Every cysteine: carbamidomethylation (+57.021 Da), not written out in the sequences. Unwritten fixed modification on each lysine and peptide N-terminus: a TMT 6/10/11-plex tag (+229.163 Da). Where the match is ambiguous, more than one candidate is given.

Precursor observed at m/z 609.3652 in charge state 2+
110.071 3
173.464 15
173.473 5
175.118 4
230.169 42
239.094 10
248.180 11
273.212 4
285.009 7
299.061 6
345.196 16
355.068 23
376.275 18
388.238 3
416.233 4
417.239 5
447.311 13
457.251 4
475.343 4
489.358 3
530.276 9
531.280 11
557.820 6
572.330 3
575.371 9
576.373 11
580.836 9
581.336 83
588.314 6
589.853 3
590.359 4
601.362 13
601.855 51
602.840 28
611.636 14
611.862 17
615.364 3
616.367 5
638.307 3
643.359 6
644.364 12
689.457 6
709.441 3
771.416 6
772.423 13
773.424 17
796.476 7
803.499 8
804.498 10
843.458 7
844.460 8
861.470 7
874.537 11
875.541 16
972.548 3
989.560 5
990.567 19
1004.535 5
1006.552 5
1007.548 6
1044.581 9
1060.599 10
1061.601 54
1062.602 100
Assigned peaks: {"tag ion": 230.169, "b1": 345.196, "y1": 376.275, "a2": 388.238, "b2": 416.233, "y2": 447.311, "b3": 530.276, "y3": 575.371, "a4": 615.364, "b4": 643.359, "b5": 771.416}
Peptide: DANLQAK (90%)
Modified residues: only the fixed ones
Calculated mass: 1216.7181 Da
Taxon: Chaetomium thermophilum
Measured neutral mass: 1216.716 Da
Residues the ladder does not order: none

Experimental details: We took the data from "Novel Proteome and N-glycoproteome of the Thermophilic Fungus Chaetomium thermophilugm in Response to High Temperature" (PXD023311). Sample source (organism): Thermochaetoides thermophila. Sample details: strain: CGMCC 3.17990; material: mycelium; medium: CCM medium; time: 3 days growth; temperature: 30, 50 and 55 °C mixed in one TMT set; fraction: 17. Enzyme used for proteolysis: trypsin. Mass spectrometer Q Exactive Plus, fragmentation HCD.